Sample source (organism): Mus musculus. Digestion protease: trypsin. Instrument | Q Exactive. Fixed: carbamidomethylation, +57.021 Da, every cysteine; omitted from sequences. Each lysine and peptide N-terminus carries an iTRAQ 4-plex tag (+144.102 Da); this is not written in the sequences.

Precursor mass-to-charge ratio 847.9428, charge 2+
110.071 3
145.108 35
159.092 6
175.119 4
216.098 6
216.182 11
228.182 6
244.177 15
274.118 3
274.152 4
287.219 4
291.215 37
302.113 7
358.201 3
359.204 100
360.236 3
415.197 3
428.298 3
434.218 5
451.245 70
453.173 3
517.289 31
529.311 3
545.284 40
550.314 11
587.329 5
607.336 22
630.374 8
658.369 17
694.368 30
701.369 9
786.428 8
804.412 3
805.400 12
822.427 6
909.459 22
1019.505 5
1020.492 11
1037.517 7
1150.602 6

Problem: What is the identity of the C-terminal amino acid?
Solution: K = lysine.

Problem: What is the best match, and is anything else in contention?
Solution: VDWLQSQSGVCK (confidence 99%)

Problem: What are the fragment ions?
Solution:
| m/z | ion |
|---|---|
| 145.11 | whole tag |
| 159.09 | imm W |
| 216.10 | internal QS |
| 216.18 | a1 |
| 244.18 | b1 |
| 274.12 | internal DW-CO |
| 291.22 | y1 |
| 302.11 | internal DW |
| 359.20 | b2 |
| 415.20 | internal DWL |
| 434.22 | y2-NH3 |
| 451.25 | y2 |
| 517.29 | a3 |
| 545.28 | b3 |
| 550.31 | y3 |
| 607.34 | y4 |
| 630.37 | a4 |
| 658.37 | b4 |
| 694.37 | y5 |
| 786.43 | b5 |
| 804.41 | y6-H2O |
| 805.40 | y6-NH3 |
| 822.43 | y6 |
| 909.46 | y7 |
| 1019.51 | y8-H2O |
| 1020.49 | y8-NH3 |
| 1037.52 | y8 |
| 1150.60 | y9 |

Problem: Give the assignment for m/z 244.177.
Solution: The identity of the m/z 244.177 peak is b1: the first residue (V), charge 1+.